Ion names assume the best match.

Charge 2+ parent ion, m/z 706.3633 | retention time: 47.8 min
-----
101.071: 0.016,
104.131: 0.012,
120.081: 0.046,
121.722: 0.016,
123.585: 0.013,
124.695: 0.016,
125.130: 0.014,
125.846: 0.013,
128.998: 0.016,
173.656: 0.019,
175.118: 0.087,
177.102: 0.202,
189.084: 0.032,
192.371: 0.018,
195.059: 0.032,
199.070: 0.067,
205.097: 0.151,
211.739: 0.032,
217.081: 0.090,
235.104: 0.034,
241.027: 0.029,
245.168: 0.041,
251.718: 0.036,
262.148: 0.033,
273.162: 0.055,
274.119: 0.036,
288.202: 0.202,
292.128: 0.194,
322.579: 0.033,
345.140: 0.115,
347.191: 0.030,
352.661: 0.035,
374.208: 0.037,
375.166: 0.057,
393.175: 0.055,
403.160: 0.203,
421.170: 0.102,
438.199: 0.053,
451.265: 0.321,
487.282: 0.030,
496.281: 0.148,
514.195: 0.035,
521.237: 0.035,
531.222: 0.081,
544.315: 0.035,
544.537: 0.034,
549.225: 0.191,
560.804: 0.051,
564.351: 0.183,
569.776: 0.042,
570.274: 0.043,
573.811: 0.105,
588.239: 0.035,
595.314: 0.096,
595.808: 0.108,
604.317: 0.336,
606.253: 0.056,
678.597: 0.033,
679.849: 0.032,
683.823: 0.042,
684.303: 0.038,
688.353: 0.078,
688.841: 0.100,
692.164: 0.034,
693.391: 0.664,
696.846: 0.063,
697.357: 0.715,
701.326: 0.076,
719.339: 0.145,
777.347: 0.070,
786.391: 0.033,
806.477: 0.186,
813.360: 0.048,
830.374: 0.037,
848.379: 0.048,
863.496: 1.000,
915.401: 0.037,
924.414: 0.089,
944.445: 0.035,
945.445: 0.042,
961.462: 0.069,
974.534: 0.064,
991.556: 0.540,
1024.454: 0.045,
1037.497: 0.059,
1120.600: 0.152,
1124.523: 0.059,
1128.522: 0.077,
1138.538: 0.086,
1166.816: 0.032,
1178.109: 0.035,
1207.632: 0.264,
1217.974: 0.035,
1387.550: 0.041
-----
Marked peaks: [(863.496, "y7"), (697.357, "precursor-H2O++"), (693.391, "y5"), (991.556, "y8"), (604.317, "y10++"), (451.265, "y3"), (1207.632, "y10"), (403.160, "b4-H2O"), (177.102, "a2"), (288.202, "y2"), (292.128, "b3"), (549.225, "b5"), (806.477, "y6"), (564.351, "y4"), (1120.600, "y9"), (205.097, "b2"), (496.281, "y8++"), (719.339, "b7"), (345.140, "internal-SEQ"), (595.808, "y10-NH3++"), (421.170, "b4"), (595.314, "y10-H2O++"), (217.081, "internal-SE"), (175.118, "y1"), (531.222, "b5-H2O"), (701.326, "b7-H2O"), (961.462, "b9"), (199.070, "internal-SE-H2O"), (974.534, "y8-NH3"), (1124.523, "b10"), (606.253, "b6"), (393.175, "a4"), (560.804, "y9++"), (848.379, "b8"), (120.081, "imm. F"), (945.445, "b9-NH3 iso1"), (830.374, "b8-H2O"), (274.119, "b3-H2O"), (521.237, "a5"), (944.445, "b9-NH3"), (588.239, "b6-H2O"), (487.282, "y8-H2O++"), (101.071, "imm. Q")]
Proposed sequence: GFSEQGIELYLR, secure, 99%
Formula: C64H98N16O20
Precursor mass error: -1.6 ppm
Explained intensity: 78%
Order taken from the database: G1-F2

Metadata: The sample: run type: standard. Fragmentation mode: HCD. Origin: chemical peptide synthesis.